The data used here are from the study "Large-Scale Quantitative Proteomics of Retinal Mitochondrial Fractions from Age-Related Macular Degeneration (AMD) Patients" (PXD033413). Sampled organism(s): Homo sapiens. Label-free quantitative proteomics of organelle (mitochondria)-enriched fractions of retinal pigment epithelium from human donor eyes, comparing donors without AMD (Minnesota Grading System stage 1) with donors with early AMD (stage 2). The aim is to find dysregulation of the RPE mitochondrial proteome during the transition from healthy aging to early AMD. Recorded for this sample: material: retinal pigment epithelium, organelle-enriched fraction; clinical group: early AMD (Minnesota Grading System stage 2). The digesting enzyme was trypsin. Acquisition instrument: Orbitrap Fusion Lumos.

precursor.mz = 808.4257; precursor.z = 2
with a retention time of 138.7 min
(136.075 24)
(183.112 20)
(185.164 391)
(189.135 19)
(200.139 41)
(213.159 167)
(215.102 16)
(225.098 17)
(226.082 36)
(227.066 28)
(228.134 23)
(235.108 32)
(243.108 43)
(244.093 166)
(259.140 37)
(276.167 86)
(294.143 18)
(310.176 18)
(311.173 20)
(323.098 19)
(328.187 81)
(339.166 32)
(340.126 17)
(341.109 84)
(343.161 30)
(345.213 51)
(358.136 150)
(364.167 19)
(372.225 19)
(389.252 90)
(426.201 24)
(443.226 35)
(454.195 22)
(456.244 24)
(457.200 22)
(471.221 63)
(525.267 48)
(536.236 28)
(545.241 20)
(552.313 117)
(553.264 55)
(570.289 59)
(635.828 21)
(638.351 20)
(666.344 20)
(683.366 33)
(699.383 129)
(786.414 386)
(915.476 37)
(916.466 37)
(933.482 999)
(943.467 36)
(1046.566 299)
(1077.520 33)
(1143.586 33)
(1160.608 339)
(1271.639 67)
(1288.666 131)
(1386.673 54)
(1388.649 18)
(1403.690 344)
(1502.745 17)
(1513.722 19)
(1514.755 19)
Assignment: LVDQNIFSFYLSR(me) (probable, 90%)
Matched intensity: 87%
Protein match: Cathepsin D (CTSD, P07339)
Location: 223-235
Organism: Homo sapiens
Precursor neutral mass: 1614.837 Da
Fragment ions: 933.482 = y7; 185.164 = a2; 786.414 = y6; 1403.690 = y11; 1160.608 = y9; 1046.566 = y8; 213.159 = b2; 244.093 = internal DQ; 358.136 = internal DQN; 1288.666 = y10; 699.383 = y5; 552.313 = y4; 389.252 = y3; 276.167 = y2; 328.187 = b3; 1271.639 = y10-17; 471.221 = internal DQNI; 570.289 = b5; 553.264 = b5-17; 1386.673 = y11-17; 243.108 = internal QN; 200.139 = internal NI-28; 915.476 = y7-18; 259.140 = y2-17; 1143.586 = y9-17; 683.366 = b6; 235.108 = internal FS; 343.161 = internal VDQ; 456.244 = b4; 136.075 = immonium Y; 228.134 = internal NI; 457.200 = internal VDQN; 635.828 = y10-18^2; 666.344 = b6-17; 545.241 = internal FSFY; 189.135 = y1; 372.225 = y3-17; 310.176 = b3-18; 215.102 = internal VD